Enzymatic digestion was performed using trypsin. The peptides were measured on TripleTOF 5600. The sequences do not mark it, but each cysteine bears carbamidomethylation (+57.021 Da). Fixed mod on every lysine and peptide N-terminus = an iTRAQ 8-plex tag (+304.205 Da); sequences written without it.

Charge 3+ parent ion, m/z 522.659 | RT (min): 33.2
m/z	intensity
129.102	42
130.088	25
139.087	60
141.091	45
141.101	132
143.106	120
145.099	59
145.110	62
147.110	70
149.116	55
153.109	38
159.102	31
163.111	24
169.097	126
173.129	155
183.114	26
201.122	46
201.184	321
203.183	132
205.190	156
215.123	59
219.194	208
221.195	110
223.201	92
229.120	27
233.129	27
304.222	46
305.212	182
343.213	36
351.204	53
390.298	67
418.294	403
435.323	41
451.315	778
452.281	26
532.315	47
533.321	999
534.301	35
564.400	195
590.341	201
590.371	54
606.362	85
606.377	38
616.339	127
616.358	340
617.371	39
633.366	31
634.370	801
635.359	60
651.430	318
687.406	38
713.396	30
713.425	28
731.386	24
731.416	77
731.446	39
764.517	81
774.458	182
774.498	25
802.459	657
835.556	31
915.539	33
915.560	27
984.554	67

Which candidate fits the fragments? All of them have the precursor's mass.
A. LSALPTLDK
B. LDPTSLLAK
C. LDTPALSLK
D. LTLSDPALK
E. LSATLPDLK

C, i.e. LDTPALSLK. Per candidate, the matched b and y ions number 2 for A, 5 for B, 11 for C, 3 for D and 3 for E.

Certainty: 99%
What each peak is: 141.101: internal PA-CO | 169.097: internal PA | 173.129: internal LS-CO | 201.122: internal LS | 305.212: intact tag | 390.298: a1 | 418.294: b1 | 451.315: y1 | 533.321: b2 | 564.400: y2 | 606.377: a3 | 616.358: b3-H2O | 634.370: b3 | 651.430: y3 | 731.416: b4 | 764.517: y4 | 774.458: a5 | 802.459: b5 | 835.556: y5 | 915.539: b6 | 984.554: b7-H2O